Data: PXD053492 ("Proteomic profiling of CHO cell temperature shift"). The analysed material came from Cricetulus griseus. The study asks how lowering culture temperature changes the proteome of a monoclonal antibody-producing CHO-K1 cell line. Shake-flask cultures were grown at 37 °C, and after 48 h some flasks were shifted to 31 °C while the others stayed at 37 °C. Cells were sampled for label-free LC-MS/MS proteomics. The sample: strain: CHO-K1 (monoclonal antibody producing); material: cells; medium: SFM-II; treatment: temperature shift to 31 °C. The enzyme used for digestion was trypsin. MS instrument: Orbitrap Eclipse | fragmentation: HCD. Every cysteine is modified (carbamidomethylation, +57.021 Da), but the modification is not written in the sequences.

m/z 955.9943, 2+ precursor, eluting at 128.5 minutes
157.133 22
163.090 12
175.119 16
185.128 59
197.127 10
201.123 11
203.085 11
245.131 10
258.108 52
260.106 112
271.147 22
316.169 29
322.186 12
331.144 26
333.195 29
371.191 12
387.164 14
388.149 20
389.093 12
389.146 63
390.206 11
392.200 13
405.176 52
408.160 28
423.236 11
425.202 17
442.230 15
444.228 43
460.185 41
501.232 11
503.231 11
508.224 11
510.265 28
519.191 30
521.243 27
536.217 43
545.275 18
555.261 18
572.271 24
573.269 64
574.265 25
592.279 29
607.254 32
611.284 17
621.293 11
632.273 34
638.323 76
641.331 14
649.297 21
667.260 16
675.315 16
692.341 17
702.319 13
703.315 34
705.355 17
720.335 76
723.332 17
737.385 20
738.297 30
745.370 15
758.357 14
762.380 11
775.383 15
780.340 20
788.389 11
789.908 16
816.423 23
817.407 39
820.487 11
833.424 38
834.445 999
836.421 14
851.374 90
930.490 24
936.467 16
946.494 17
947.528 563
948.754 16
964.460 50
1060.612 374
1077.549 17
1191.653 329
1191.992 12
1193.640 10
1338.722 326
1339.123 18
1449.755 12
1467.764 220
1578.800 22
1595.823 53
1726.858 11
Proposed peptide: LAMQEFMILPVGASTFR 0.99
Modified residues: none | Elemental formula: C87H139N21O23S2 | Calculated mass: 1909.9794 Da | Mass error: -2.8 ppm | Bond coverage: 14 of 16 | Stretches of unproven order: L1-A2, G12-A13
Labelled peaks: 834.445 -> y8 | 947.528 -> y9 | 1060.612 -> y10 | 1191.653 -> y11 | 1338.722 -> y12 | 1467.764 -> y13 | 260.106 -> int(MQ) | 851.374 -> b7 | 638.323 -> y6 | 720.335 -> b6 | 573.269 -> b5 | 389.146 -> int(MQE) | 185.128 -> b2 | 1595.823 -> y14 | 258.108 -> int(QE) | 405.176 -> int(QEF) | 964.460 -> b8 | 536.217 -> int(MQEF) | 444.228 -> b4 | 460.185 -> int(AMQE) | 703.315 -> b6-NH3 | 316.169 -> b3 | 510.265 -> y4 | 408.160 -> int(EFM) | 521.243 -> int(EFMI) | 331.144 -> int(AMQ) | 1578.800 -> y14-NH3 | 157.133 -> a2 | 737.385 -> y7 | 545.275 -> a5 | 555.261 -> b5-H2O | 692.341 -> a6 | 1077.549 -> b9 | 789.908 -> y14-NH3++ | 175.119 -> y1 | 936.467 -> a8 | 387.164 -> int(QEF-H2O) | 392.200 -> int(FMI) | 702.319 -> b6-H2O | 322.186 -> y2 | 1449.755 -> y13-H2O | 203.085 -> int(AM) | 423.236 -> y3 | 1726.858 -> y15 | 621.293 -> y6-NH3 | 197.127 -> int(PV) | 245.131 -> int(MI)